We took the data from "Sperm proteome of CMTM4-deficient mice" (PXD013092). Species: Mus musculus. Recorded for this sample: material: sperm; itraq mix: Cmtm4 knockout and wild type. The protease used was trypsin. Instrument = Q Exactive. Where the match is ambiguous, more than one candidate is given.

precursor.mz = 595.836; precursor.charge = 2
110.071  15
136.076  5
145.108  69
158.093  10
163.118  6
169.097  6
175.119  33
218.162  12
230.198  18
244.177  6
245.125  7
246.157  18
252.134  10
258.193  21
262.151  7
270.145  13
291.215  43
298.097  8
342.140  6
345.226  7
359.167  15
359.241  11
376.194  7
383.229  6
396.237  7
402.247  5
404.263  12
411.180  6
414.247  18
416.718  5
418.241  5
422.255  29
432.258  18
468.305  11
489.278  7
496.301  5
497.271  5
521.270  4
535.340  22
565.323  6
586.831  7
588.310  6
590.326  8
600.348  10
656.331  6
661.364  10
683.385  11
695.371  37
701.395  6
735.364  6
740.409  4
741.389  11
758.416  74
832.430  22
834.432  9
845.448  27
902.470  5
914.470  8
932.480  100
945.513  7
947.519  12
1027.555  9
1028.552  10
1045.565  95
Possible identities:
* [+144.1021]-TLHC[+57.0215]LMK[+144.1021], 0.95
PTMs: an iTRAQ 4-plex tag on the N-terminus, carbamidomethylation on C4 and an iTRAQ 4-plex tag on K7
Matched intensity: 32%
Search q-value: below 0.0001
Source protein: Golgi apparatus protein 1 (Glg1, Q61543)
Position in protein: 457-463
Stretches of unproven order: none
Assigned peaks: 291.22 = y1; 422.26 = y2; 535.34 = y3; 695.37 = y4; 832.43 = y5; 416.72 = y5(2+); 945.51 = y6; 246.16 = b1; 359.24 = b2; 496.30 = b3; 656.33 = b4; 218.16 = a1; 468.31 = a3; 586.83 = precursor-H2O(2+); 411.18 = LHC[+57.0215] internal; 110.07 = imm. H; 145.11 = tag ion
Probable second peptide in the scan: [+144.1021]-LSSPATLNSR/2 at m/z 595.34, with 175.12 = y1; 262.15 = y2; 345.23 = b2; 376.19 = y3; 432.26 = b3; 489.28 = y4; 590.33 = y5; 600.35 = b5; 661.36 = y6; 701.40 = b6; 758.42 = y7; 845.45 = y8; 932.48 = y9